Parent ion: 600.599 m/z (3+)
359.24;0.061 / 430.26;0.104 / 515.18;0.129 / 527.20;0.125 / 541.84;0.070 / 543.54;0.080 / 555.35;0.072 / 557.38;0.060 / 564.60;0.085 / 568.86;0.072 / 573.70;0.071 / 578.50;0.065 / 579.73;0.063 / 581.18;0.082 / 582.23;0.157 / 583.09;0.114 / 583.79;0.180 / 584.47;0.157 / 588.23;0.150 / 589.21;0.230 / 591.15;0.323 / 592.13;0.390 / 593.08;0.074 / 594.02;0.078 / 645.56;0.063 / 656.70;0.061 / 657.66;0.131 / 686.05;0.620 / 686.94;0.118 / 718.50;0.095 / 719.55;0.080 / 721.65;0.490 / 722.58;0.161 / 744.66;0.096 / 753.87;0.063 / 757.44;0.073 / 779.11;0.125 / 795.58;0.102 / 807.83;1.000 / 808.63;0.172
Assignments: y9 2+ = 527.20; y10 2+ +L = 583.79; y11 2+ +F = 657.66; y12 2+ +G = 686.05; y13 2+ +A = 721.65; y14 2+ +D = 779.11; y15 2+ +G = 807.83; b4 = 359.24; b5 +A = 430.26; b15-H2O 2+ = 753.87
Likeliest peptide: DAGDAGFLPDQHNADEK (prob. 90%)
Theoretical neutral mass: 1798.7758 Da; Share of listed intensity explained: 45%; Backbone bonds with an ion: 7 of 16; Protein: MICOS complex subunit MIC60 (SELMODRAFT_443125, D8RYS8); Position in protein: 228-244; Residues whose order the peaks leave open: D1-A2, P9-K17

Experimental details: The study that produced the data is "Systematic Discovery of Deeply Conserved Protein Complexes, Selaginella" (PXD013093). The sample originates from Selaginella moellendorffii. Conditions of this sample: run type: fraction series; material: green tissue; extract: native protein extract, size exclusion chromatography; fraction: SEC fraction 06. For digestion, trypsin was used. What were the spectra measured on? Orbitrap Fusion Lumos. Low-resolution MS/MS; allow 0.5 m/z on fragment masses.